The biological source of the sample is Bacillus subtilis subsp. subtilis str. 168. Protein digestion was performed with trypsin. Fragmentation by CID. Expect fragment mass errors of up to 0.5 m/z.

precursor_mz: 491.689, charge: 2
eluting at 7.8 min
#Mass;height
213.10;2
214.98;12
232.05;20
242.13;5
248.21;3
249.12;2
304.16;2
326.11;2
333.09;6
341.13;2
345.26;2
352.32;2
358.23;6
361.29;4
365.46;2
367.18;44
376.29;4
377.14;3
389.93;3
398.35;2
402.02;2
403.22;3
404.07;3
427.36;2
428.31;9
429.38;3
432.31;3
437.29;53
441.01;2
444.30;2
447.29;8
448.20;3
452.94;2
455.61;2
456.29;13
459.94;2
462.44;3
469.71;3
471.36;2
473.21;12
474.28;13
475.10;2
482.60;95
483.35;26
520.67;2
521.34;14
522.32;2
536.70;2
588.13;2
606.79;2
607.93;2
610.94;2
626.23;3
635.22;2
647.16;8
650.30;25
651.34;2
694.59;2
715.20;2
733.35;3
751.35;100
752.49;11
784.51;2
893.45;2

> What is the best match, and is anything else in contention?
AC(cam)TEC(cam)GER
P(correct): 99%

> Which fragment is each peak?
232.05 b2, 304.16 y2, 333.09 b3, 361.29 y3, 367.18 y6-H2O²⁺, 376.29 y6²⁺, 444.30 b4-H2O, 447.29 y7-H2O²⁺, 456.29 y7²⁺, 482.60 precursor-H2O²⁺, 521.34 y4, 522.32 y4 iso1, 650.30 y5, 733.35 y6-H2O, 751.35 y6, 752.49 y6 iso1